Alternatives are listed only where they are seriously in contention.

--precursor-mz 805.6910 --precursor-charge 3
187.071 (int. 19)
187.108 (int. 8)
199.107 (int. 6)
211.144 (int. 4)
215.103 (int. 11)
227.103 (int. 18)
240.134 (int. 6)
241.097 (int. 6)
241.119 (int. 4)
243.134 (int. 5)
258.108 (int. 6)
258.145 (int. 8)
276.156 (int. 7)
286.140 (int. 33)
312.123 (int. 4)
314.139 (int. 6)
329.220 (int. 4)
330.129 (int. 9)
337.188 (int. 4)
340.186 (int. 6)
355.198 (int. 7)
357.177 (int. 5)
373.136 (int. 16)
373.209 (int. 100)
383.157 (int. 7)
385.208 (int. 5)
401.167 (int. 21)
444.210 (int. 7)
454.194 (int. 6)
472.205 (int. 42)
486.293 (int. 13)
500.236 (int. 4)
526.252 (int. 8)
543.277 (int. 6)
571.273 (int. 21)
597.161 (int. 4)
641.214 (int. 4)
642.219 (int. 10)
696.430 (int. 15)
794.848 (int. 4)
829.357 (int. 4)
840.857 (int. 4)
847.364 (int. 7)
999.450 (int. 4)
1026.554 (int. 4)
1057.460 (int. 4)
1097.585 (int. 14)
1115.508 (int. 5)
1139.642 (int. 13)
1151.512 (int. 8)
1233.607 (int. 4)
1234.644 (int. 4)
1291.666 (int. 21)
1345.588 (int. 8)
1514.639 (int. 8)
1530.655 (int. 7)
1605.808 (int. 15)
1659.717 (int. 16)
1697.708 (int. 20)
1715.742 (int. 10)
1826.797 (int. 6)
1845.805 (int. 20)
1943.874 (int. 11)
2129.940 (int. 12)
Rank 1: no peptide assigned
Precursor neutral mass: 2414.051 Da

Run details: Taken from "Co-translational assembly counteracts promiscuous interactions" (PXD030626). Source species: Saccharomyces cerevisiae. The sample: material: affinity pull-down eluate. enzyme=trypsin. Instrument for these spectra: Orbitrap Fusion Lumos. The peak lists were processed by MaxQuant, which moves fragments of known charge to their 1+ m/z.